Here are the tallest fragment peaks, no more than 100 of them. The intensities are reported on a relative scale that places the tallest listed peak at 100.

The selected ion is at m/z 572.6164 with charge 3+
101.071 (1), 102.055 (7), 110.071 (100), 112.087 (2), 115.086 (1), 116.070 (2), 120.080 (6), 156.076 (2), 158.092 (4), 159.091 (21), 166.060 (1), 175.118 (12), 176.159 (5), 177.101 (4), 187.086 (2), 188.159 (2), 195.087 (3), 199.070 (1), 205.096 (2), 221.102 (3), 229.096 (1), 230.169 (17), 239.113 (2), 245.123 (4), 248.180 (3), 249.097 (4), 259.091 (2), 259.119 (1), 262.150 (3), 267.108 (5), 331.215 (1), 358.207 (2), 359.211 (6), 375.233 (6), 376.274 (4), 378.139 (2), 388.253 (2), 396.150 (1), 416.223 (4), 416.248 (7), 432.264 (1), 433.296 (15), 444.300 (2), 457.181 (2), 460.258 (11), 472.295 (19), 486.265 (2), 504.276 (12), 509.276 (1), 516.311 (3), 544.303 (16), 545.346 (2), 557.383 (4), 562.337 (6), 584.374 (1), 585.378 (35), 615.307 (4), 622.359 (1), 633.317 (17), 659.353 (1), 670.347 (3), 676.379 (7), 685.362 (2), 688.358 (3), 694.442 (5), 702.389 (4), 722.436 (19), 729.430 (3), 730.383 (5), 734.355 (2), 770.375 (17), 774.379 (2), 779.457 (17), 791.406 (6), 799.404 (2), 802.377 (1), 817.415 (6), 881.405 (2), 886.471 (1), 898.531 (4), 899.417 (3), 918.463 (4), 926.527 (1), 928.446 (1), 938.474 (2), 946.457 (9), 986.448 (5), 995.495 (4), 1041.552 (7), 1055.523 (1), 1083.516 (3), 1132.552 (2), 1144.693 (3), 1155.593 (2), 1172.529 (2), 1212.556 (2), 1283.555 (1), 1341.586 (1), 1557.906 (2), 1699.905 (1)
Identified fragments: 110.071 (immonium H), 159.091 (immonium W), 633.317 (y5), 770.375 (y6), 230.169 (whole tag), 544.303 (b2), 504.276 (y4), 175.118 (y1), 946.457 (b5), 416.248 (b1), 102.055 (immonium E), 817.415 (b4), 375.233 (y3), 267.108 (int EH), 730.383 (b3), 986.448 (y8), 245.123 (y2-NH3), 158.092 (y1-NH3), 702.389 (a3), 249.097 (int EH-H2O), 918.463 (a5), 615.307 (y5-H2O), 899.417 (y7), 516.311 (a2), 262.150 (y2), 1083.516 (b6), 881.405 (y7-H2O), 112.087 (immonium R-NH3), 1212.556 (b7), 239.113 (int EH-CO), 799.404 (b4-H2O), 388.253 (a1), 486.265 (y4-H2O), 378.139 (int EHE-H2O), 358.207 (y3-NH3), 1172.529 (y9), 259.091 (int EE), 396.150 (int EHE), 928.446 (b5-H2O), 101.071 (immonium Q), 1055.523 (a6), 1283.555 (y10-NH3)
Best candidate: [TMT6plex]-WQWSEHEELSR, probability 0.99
Chemical formula: C74[13C]4H111N20[15N]O23; Error: +0.4 ppm; Explained intensity: 56%; Cleavages seen: 10 of 10; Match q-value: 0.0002; Protein: Alpha-(1,6)-fucosyltransferase (NEMVEDRAFT_v1g164114, A7RY92); Location: 164-174; Measured neutral mass: 1714.827 Da

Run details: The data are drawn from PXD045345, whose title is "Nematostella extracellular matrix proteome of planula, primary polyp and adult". Organism of origin: Nematostella vectensis. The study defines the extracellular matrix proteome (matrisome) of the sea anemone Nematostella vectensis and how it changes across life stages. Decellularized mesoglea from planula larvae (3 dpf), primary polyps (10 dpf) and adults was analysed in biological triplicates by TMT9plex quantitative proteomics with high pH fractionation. Experimental condition: material: decellularized mesoglea (extracellular matrix). Proteins were cut into peptides with trypsin. The measurements were made on Q Exactive.